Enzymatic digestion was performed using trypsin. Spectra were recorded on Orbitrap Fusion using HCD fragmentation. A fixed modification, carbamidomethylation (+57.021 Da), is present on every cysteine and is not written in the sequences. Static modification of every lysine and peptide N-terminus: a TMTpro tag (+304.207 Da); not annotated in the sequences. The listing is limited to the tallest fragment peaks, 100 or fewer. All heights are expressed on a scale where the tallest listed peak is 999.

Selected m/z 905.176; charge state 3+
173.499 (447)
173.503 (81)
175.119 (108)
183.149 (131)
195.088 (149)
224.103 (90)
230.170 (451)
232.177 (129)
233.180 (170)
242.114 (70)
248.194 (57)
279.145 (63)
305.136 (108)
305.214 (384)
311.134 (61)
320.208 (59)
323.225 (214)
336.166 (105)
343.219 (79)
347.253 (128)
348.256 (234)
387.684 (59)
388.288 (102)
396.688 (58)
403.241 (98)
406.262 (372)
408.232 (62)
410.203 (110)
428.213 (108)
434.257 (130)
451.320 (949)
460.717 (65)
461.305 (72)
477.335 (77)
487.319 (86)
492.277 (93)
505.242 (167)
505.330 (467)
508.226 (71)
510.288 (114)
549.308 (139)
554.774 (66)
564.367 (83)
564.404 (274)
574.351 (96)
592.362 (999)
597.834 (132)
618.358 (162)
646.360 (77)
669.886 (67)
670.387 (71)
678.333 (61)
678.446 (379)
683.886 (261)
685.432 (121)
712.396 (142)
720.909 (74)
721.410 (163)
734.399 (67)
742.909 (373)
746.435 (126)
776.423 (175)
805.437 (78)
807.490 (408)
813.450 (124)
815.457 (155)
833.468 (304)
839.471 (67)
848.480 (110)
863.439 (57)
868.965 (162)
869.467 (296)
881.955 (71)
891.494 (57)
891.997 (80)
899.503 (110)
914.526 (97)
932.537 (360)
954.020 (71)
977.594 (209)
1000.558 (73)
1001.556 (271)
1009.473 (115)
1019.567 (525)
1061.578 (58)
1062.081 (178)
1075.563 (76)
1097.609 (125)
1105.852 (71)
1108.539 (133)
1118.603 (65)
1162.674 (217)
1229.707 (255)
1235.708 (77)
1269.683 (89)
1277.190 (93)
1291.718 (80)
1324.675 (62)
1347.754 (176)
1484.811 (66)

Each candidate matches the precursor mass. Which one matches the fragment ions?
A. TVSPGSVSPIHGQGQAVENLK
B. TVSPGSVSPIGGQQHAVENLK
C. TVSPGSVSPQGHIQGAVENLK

The answer is A. The b and y ion matches total 25 for A, 20 for B and 19 for C.

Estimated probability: 0.99
Ion assignments:
| m/z | ion |
|---|---|
| 195.09 | int(HG) |
| 224.10 | int(SPG-H2O) |
| 242.11 | int(SPG) |
| 305.21 | cleaved tag |
| 406.26 | b_1 |
| 428.21 | int(QAVE) |
| 451.32 | y_1 |
| 477.34 | a_2 |
| 487.32 | b_2-H2O |
| 505.33 | b_2 |
| 564.37 | a_3 |
| 564.40 | y_2 |
| 574.35 | b_3-H2O |
| 592.36 | b_3 |
| 678.45 | y_3 |
| 683.89 | b_11(2+) |
| 712.40 | b_12(2+) |
| 734.40 | y_11-NH3(2+) |
| 742.91 | y_11(2+) |
| 746.44 | b_5 |
| 776.42 | b_13(2+) |
| 807.49 | y_4 |
| 815.46 | b_6-H2O |
| 833.47 | b_6 |
| 839.47 | y_13-NH3(2+) |
| 868.97 | b_15(2+) |
| 869.47 | b_15(2+) 13C |
| 891.49 | y_14(2+) |
| 892.00 | y_14(2+) 13C |
| 899.50 | prec-NH3(3+) |
| 914.53 | b_7-H2O |
| 932.54 | b_7 |
| 954.02 | b_17(2+) |
| 977.59 | y_6 |
| 1001.56 | b_8-H2O |
| 1019.57 | b_8 |
| 1061.58 | y_18(2+) |
| 1075.56 | b_19(2+) |
| 1162.67 | y_8 |
| 1229.71 | b_10 |
| 1347.75 | y_10 |
| 1484.81 | y_11 |